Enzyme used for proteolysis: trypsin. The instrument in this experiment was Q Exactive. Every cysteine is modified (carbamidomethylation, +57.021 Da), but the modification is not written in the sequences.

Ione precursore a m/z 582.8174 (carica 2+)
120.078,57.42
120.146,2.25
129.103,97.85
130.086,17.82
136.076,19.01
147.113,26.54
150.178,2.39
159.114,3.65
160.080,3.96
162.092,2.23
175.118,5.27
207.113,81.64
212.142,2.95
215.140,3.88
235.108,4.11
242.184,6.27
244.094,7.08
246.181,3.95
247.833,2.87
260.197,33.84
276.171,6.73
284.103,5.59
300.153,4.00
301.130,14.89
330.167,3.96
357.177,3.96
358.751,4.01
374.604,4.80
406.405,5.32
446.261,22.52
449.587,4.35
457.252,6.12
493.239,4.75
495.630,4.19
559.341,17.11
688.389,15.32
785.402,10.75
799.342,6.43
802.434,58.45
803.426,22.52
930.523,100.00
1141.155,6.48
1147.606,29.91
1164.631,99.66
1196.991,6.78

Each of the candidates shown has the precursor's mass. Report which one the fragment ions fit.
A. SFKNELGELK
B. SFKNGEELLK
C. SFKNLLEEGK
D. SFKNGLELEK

Answer: A, SFKNELGELK.

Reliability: 99%
Annotation:
147.113,y1
260.197,y2
446.261,y4
559.341,y5
688.389,y6
802.434,y7
930.523,y8
235.108,b2
129.103,y1-H2O
130.086,y1-NH3
242.184,y2-H2O
785.402,y7-NH3
457.252,y8-NH3(2+)
207.113,a2
1164.631,parent
244.094,NE internal
276.171,FK internal
300.153,ELG internal
357.177,NEL internal